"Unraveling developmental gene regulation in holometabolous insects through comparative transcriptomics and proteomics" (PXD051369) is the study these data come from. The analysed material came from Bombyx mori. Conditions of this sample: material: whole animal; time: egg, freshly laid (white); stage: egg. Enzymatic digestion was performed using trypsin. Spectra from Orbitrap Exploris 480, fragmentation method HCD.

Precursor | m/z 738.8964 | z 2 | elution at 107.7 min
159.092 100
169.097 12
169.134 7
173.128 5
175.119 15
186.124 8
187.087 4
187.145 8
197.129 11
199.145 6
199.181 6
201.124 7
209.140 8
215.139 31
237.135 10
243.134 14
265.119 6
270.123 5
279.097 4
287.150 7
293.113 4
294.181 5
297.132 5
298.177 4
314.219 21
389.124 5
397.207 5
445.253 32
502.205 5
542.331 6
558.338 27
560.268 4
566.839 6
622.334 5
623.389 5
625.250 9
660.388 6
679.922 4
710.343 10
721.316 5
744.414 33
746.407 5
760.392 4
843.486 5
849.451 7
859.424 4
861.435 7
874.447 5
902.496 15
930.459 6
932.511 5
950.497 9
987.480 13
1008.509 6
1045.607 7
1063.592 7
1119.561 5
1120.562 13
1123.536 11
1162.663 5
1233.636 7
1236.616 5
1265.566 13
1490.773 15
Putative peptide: QWVITNIAQEFK (highly likely)
Mods: none
Precursor mass error: +0.7 ppm
Intensity explained: 23%
Bond coverage: 6 of 11
Source protein: Gem-associated protein 5 (A0A8R2DLY2)
Position in protein: 93-104
Taxon: Bombyx mori
Precursor neutral mass: 1475.778 Da
Labelled peaks:
y2	294.18
y5	622.33
y7	849.45
y8	950.50
y9	1063.59
y10	1162.66
b2-H2O	297.13
a2	287.15
imm W	159.09